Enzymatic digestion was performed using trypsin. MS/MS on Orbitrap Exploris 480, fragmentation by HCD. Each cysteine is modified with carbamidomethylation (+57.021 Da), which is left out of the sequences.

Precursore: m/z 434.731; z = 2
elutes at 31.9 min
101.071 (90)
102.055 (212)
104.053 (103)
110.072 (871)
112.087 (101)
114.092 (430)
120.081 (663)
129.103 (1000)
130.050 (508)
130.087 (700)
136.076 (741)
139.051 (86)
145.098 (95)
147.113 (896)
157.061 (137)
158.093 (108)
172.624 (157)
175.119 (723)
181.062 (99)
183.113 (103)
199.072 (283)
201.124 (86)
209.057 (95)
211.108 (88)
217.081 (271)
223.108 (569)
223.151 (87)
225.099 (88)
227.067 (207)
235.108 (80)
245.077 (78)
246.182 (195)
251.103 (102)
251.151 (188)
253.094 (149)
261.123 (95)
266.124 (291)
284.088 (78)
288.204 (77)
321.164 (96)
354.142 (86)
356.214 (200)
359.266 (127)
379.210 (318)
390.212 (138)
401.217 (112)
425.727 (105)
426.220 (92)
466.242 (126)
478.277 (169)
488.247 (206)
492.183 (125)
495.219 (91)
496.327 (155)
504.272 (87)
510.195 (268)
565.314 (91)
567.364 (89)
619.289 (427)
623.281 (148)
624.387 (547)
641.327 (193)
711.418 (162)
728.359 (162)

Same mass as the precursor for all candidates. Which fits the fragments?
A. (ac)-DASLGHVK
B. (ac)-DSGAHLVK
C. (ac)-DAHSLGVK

The answer is B. The counts of b and y ions that match are 5 for A, 11 for B and 5 for C.

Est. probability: 0.85
Interpreted peaks: 110.072 imm. H, 129.103 y1-H2O, 130.050 a1, 130.087 y1-NH3, 147.113 y1, 217.081 a2, 227.067 b2-H2O, 245.077 b2, 246.182 y2, 266.124 int GAH, 284.088 b3-H2O, 356.214 y7(2+), 359.266 y3, 379.210 int GAHL, 425.727 parent-H2O(2+), 426.220 parent-NH3(2+), 492.183 b5-H2O, 496.327 y4, 510.195 b5, 567.364 y5, 623.281 b6, 624.387 y6, 711.418 y7